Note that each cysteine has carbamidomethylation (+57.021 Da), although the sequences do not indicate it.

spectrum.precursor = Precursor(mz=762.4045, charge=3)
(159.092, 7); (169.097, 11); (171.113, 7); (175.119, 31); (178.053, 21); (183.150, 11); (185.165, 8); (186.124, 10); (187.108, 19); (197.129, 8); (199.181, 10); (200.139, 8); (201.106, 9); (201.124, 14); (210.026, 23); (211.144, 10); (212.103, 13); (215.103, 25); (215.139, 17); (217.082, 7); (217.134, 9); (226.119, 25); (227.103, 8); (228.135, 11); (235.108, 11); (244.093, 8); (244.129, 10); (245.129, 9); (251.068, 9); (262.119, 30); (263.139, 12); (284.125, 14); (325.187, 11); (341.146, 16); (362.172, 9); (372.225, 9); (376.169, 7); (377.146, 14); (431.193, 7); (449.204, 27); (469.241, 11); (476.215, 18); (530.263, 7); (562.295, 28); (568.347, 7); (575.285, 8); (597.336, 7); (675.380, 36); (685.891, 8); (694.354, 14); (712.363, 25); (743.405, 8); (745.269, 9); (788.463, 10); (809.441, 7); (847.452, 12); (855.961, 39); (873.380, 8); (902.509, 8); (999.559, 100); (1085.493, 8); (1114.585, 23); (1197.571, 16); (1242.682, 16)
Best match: VDFNVPQDKKDPNIITNTAR
Confidence: 99%
Mods: none | Elemental formula: C99H161N29O33 | Mass error: +4.6 ppm | Measured neutral mass: 2284.192 Da
Peak labels: 175.119 y_1 | 187.108 a_2 | 197.129 int. VP | 200.139 int. NI-28 | 212.103 int. PN | 215.103 b_2 | 215.139 int. IT | 226.119 int. PQ | 228.135 int. NI | 244.093 int. QD | 244.129 int. DK | 262.119 int. FN | 325.187 int. VPQ | 341.146 int. PQD | 362.172 b_3 | 372.225 int. DKK | 377.146 int. DFN | 469.241 int. PQDK | 476.215 b_4 | 562.295 y_5 | 575.285 b_5 | 597.336 int. PQDKK | 675.380 y_6 | 685.891 y_12^2 | 712.363 int. PQDKKD | 743.405 y_13^2 | 788.463 y_7 | 847.452 y_15-17^2 | 855.961 y_15^2 | 902.509 y_8 | 999.559 y_9 | 1114.585 y_10 | 1242.682 y_11

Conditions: Sample details: organism: Montipora capitata; material: coral tissue and skeletal matrix. Protease: trypsin. The instrument was Q Exactive, and the fragmentation method was HCD.